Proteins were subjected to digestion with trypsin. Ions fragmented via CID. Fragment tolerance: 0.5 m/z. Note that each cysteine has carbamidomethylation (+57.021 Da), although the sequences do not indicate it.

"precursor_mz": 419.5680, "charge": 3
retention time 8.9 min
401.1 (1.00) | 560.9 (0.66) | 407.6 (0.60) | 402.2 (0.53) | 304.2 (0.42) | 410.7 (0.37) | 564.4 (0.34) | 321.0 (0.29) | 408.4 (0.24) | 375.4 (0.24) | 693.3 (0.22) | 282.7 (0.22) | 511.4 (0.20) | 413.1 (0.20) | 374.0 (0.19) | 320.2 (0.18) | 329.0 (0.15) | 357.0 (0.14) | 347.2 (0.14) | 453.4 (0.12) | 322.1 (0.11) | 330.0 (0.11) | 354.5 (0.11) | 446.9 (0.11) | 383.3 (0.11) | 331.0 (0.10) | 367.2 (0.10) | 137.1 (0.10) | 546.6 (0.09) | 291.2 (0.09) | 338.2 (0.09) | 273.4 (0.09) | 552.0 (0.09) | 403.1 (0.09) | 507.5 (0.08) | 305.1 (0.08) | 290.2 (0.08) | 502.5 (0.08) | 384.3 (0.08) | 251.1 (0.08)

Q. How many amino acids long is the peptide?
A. Length: 11 residues.

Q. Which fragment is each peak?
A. 291.2 [y2], 507.5 [y4], 446.9 [y8(2+)], 511.4 [y9(2+)], 560.9 [y10(2+)], 282.7 [y5(2+) or b5(2+)], 552.0 [b10(2+) or y10-18(2+)], 564.4 [y5 or b5], 693.3 [y6 or b6]

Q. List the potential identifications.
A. K(+8.01)VEAQEGSEK(+8.01)K(+8.01), 0.99

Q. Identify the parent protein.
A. Small ribosomal subunit protein uS19 (rpsS, A6QJ88), residues 18 to 28.